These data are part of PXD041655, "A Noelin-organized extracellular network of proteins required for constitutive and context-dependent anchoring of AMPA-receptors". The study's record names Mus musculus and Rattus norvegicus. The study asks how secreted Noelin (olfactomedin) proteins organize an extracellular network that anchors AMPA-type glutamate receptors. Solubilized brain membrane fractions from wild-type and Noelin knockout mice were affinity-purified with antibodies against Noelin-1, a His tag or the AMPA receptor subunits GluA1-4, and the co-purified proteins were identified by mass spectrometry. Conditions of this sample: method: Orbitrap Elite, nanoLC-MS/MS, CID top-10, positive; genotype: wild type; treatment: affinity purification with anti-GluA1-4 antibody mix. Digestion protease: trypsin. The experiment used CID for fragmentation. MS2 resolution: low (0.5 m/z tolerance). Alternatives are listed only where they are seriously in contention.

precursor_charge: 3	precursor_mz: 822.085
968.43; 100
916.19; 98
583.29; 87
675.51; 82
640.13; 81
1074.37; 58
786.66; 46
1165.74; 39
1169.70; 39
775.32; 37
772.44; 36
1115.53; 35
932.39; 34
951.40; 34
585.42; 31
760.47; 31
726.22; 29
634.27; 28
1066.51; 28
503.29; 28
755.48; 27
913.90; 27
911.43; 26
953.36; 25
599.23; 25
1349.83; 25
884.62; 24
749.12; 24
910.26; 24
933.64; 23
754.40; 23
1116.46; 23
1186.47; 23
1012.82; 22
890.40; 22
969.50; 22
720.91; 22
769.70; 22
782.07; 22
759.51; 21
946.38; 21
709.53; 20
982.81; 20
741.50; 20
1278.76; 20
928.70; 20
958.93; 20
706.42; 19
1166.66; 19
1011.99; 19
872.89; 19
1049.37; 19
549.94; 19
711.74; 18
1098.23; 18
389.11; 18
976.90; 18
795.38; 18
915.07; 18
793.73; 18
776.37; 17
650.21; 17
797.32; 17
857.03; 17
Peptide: NGPGVMQVLGLVLAFGNYMNAGNK
Reliability: 99%
Not ruled out: none found
Modifications: none | Elemental formula: C109H174N30O31S2 | Backbone bonds with an ion: 12 of 23 | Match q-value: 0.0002 | Measured neutral mass: 2463.233 Da | Order not shown by the fragments: N1-G10, G22-K24
Annotation:
968.43 y9
916.19 b18++
583.29 b12++
675.51 b14++
640.13 b13++
1074.37 b21++
1165.74 b12
1115.53 y10
951.40 y9-NH3
634.27 y6
1066.51 b11
503.29 y5
911.43 y8
953.36 b10
1349.83 b14
749.12 b15++
1116.46 y10 M+1
1186.47 y11
969.50 y9 M+1
1278.76 b13
1166.66 b12 M+1
389.11 y4
650.21 y12++
797.32 y7